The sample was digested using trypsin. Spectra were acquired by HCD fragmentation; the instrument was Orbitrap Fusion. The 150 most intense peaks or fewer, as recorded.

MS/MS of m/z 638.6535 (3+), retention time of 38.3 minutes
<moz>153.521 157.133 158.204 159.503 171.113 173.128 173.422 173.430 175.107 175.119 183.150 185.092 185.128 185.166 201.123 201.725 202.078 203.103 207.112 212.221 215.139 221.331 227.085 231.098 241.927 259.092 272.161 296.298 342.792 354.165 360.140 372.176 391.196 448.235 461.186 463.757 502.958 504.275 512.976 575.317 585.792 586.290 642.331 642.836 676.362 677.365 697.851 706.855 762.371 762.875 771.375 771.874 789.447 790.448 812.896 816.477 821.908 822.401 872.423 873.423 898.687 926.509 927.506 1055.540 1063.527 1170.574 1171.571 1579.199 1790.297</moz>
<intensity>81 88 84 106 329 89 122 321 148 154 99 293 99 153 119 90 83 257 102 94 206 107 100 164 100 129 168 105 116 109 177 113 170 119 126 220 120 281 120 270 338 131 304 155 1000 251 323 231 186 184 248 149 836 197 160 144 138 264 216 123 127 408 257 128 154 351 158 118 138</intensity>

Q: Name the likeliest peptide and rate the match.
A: GLTTEEIDEHLTAISER
Reliability: almost certain

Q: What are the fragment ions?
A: 175.119: y1; 391.196: y3; 504.275: y4; 575.317: y5; 676.362: y6; 789.447: y7; 926.509: y8; 463.757: y8 2+; 1055.540: y9; 1170.574: y10; 585.792: y10 2+; 642.331: y11 2+; 706.855: y12 2+; 771.375: y13 2+; 821.908: y14 2+; 872.423: y15 2+; 171.113: b2; 272.161: b3; 697.851: y12-H2O 2+; 812.896: y14-H2O 2+; 157.133: int AI-CO; 173.128: int IS-CO; 175.107: int TT-CO; 185.092: int TT-H2O; 185.128: int AI; 201.123: int IS; 203.103: int TT; 215.139: int LT; 231.098: int TE; 259.092: int EE; 354.165: int EEI-H2O; 360.140: int TEE; 372.176: int EEI; 461.186: int TTEE; 586.290: y10 2+ M+1; 642.836: y11 2+ M+1; 677.365: y6 M+1; 771.874: y13 2+ M+1; 790.448: y7 M+1; 927.506: y8 M+1; 1171.571: y10 M+1

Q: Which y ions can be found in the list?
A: y1, y3, y4, y5, y6, y7, y8, y9, y10, y11, y12, y13, y14 and y15.

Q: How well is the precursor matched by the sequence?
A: The m/z calculates to 638.6532, so the error is +0.5 ppm.

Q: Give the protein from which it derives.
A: Proteasome subunit alpha type (BVRB_004950, A0A0J8B475, Beta vulgaris), residues 229 to 245.